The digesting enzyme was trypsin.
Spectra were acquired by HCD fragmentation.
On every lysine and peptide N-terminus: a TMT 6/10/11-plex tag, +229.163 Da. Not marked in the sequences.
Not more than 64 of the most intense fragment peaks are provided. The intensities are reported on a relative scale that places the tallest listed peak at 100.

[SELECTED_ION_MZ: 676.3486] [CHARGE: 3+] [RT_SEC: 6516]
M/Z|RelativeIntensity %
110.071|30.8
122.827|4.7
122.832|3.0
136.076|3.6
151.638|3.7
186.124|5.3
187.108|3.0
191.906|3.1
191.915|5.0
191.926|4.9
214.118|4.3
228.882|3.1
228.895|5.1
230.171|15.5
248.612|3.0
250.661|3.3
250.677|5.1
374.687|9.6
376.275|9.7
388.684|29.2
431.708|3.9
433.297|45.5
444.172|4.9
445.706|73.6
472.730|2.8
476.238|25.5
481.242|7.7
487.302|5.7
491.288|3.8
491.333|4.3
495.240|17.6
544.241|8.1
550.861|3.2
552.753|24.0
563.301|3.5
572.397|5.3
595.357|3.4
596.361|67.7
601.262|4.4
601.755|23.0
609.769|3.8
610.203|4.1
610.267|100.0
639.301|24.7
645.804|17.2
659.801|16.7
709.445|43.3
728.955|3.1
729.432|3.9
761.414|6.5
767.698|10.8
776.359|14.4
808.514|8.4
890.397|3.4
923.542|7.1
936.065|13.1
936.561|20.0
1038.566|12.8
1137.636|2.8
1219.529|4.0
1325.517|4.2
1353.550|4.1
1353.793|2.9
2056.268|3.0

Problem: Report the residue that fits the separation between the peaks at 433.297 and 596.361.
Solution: A gap of 163.064 fits tyrosine (Y), residue mass 163.063.

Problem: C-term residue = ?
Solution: Lysine, written K.

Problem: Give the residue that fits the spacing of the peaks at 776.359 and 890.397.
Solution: Subtraction gives 114.038, which matches the residue mass of asparagine (N) (114.043).

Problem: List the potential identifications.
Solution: MDYHNVDDVLYGK (prob. 0.99)

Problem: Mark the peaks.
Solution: immonium H 110.071; immonium Y 136.076; internal-NV-CO 186.124; internal-NV 214.118; whole tag 230.171; y1 376.275; b4++ 388.684; y2 433.297; internal-NVDD 444.172; b5++ 445.706; b2 476.238; b6++ 495.240; b7-NH3++ 544.241; b7++ 552.753; y3 596.361; b8-H2O++ 601.262; b8-NH3++ 601.755; b8++ 610.267; b3 639.301; b9++ 659.801; y4 709.445; b4 776.359; y5 808.514; b5 890.397; y6 923.542; y7 1038.566; y8 1137.636; b8 1219.529

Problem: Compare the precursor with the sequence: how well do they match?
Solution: m/z (calc) = 676.3485; error = +0.2 ppm.